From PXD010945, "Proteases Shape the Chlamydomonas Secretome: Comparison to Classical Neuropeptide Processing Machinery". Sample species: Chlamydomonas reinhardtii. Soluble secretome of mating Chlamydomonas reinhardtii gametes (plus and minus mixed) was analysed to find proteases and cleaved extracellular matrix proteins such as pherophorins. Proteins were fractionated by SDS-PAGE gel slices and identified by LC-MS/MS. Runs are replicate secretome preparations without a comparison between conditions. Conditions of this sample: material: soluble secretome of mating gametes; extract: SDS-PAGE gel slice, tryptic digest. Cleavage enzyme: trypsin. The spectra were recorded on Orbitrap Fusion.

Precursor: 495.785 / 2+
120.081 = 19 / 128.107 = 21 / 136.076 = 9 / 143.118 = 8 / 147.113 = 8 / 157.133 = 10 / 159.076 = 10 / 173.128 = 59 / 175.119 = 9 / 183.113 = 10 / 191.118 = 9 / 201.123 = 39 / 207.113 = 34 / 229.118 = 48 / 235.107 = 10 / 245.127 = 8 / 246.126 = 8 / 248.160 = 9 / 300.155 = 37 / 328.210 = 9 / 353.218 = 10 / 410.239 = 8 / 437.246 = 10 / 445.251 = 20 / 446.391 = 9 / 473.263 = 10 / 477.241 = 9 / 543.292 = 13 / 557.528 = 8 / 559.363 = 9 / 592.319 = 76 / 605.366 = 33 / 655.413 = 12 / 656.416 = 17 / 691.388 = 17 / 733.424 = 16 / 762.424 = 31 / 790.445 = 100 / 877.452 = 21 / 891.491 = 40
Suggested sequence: VTGGAPFLTK
Conf.: near certain
Runners-up: -
Molecular formula: C46H75N11O13
Bond coverage: 6 of 9
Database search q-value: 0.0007
Observed mass: 989.555 Da
What each peak is: 120.081 -> imm(F), 147.113 -> y1, 159.076 -> internal TG, 173.128 -> a2, 183.113 -> b2-18, 201.123 -> b2, 245.127 -> internal PF, 248.160 -> y2, 437.246 -> y9-18(2+), 605.366 -> y5, 733.424 -> y7, 790.445 -> y8, 891.491 -> y9